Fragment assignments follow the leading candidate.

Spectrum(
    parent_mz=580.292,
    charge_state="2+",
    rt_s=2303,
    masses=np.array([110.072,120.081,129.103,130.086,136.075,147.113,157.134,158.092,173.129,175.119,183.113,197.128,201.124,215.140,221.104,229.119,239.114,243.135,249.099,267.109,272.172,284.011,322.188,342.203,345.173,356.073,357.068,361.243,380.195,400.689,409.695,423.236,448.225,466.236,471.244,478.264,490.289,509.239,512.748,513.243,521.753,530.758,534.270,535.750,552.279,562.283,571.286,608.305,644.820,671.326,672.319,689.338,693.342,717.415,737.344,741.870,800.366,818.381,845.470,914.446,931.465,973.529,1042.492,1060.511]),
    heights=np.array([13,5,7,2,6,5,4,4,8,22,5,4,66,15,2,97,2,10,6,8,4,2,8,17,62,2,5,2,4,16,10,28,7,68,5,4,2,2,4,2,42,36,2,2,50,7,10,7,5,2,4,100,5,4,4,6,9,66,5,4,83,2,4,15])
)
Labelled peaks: imm H at 110.072 | imm F at 120.081 | y1-NH3+ at 158.092 | y1+ at 175.119 | a2+ at 201.124 | internal EL-CO at 215.140 | b2+ at 229.119 | internal EH-CO at 239.114 | internal EL at 243.135 | internal EH-H2O at 249.099 | internal EH at 267.109 | y2+ at 322.188 | b3+ at 342.203 | y5++ at 345.173 | internal LEH at 380.195 | y6-H2O++ at 400.689 | y6++ at 409.695 | y3+ at 423.236 | y7++ at 466.236 | b4+ at 471.244 | internal ELEH at 509.239 | y8-H2O++ at 521.753 | y8++ at 530.758 | y4-H2O+ at 534.270 | y4+ at 552.279 | p-H2O++ at 571.286 | b5+ at 608.305 | y5-H2O+ at 671.326 | y5+ at 689.338 | b6+ at 737.344 | y6-H2O+ at 800.366 | y6+ at 818.381 | y7-NH3+ at 914.446 | y7+ at 931.465 | y8-H2O+ at 1042.492 | y8+ at 1060.511
Peptide: VELEHETFR (confident)
Modified residues: none
Chemical formula: C51H78N14O17
Calculated monoisotopic mass: 1158.5669 Da
Bonds covered: 8 of 8
Protein match: ATP-dependent DNA helicase Q5 (RECQL5, O94762)
Location: 581-589
Residues whose order the peaks leave open: none

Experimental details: The sample was obtained from Homo sapiens. Acquired with HCD fragmentation.